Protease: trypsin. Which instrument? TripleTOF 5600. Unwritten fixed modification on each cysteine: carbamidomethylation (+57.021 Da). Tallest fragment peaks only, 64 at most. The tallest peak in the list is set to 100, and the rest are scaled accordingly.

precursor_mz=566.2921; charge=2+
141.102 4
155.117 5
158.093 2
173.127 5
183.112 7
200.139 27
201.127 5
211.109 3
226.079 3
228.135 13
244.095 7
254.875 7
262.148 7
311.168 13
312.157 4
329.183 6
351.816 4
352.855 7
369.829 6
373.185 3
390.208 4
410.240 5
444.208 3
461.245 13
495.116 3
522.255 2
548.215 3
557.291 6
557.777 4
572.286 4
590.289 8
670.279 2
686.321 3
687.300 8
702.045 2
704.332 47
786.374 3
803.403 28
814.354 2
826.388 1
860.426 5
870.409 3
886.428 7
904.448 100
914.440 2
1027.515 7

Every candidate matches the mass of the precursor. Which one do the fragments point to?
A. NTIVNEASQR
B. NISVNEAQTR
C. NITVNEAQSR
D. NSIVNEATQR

C, i.e. NITVNEAQSR. b and y ions that find a matching peak: 6 for A, 2 for B, 9 for C and 0 for D.

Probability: 0.99
What each peak is:
y1-NH3+	158.093
a2+	200.139
b2-NH3+	211.109
b2+	228.135
NE internal	244.095
y2+	262.148
b3-H2O+	311.168
b3-NH3+	312.157
b3+	329.183
y3-NH3+	373.185
y3+	390.208
b4-H2O+	410.240
y8-NH3++	444.208
y4+	461.245
precursor-H2O++	557.291
precursor-NH3++	557.777
y5-H2O+	572.286
y5+	590.289
y6-H2O+	686.321
y6-NH3+	687.300
y6+	704.332
y7-NH3+	786.374
y7+	803.403
y8-H2O+	886.428
y8+	904.448